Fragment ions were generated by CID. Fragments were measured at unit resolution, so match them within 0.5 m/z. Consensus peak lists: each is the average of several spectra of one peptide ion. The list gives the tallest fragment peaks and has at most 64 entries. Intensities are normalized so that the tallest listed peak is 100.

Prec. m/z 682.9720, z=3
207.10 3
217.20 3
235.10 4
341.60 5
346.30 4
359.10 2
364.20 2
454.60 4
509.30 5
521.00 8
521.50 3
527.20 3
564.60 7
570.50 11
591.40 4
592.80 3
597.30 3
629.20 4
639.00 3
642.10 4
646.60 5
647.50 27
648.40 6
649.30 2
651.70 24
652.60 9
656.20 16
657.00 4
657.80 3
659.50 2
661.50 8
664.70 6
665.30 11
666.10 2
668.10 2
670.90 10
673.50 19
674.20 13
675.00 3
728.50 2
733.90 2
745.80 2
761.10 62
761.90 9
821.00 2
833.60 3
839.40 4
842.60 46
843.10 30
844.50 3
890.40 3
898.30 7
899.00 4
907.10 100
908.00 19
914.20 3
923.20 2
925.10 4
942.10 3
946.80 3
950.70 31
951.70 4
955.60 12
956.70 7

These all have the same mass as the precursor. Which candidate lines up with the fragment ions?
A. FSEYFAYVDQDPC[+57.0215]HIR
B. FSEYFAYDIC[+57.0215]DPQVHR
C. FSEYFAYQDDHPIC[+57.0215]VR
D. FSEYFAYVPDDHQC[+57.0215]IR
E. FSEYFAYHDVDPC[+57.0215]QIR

Result: A, FSEYFAYVDQDPC[+57.0215]HIR. A count of matched b and y ions gives 15 for A, 12 for B, 13 for C, 13 for D and 13 for E.

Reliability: confident
Ions assigned: 570.50 -> y9++ | 651.70 -> y10++ | 761.10 -> y12++ | 842.60 -> y13++ | 907.10 -> y14++ | 950.70 -> y15++ | 235.10 -> b2 | 364.20 -> b3 | 527.20 -> b4 | 674.20 -> b5 | 665.30 -> y5-NH3 | 656.20 -> b5-H2O | 890.40 -> b7-H2O | 207.10 -> a2